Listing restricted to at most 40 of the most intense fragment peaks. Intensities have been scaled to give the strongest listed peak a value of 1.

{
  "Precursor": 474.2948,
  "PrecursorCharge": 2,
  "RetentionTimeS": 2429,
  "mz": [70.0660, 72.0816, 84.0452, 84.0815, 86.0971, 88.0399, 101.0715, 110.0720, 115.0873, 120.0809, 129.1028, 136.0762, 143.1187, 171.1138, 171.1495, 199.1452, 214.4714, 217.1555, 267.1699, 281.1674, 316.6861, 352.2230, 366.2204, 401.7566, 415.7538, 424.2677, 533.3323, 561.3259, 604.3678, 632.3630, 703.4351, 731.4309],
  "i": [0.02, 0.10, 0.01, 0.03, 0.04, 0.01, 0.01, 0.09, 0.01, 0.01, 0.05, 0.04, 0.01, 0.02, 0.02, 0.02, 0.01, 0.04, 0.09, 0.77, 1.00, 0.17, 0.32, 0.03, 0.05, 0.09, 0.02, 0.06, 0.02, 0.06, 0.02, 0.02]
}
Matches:
  RVPAHAVVV | 99%
Modifications: none | Molecular formula: C43H74N14O10 | Theoretical neutral mass: 946.5712 Da | Intensity explained: 84% | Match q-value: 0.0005 | Protein: Melanotransferrin (MELTF, P08582) | Order not fixed by the main ion series: R1-A4
Ion assignments: 316.69 is b6²⁺, 281.17 is b5²⁺, 366.22 is b7²⁺, 72.08 is immonium V, 110.07 is immonium H, 424.27 is b4, 561.33 is b5, 632.36 is b6, 415.75 is b8²⁺, 217.16 is y2, 604.37 is a6, 703.44 is a7, 70.07 is immonium P, 731.43 is b7, 199.15 is y2-H2O, 171.11 is internal AV, 533.33 is a5, 143.12 is internal AV-CO

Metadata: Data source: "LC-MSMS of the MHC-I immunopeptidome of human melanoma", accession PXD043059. This sample is of Homo sapiens origin. Experimental condition: extract: MHC class I immunoprecipitated peptides. Peptides analyzed as is, no protease digest. Run on orbitrap.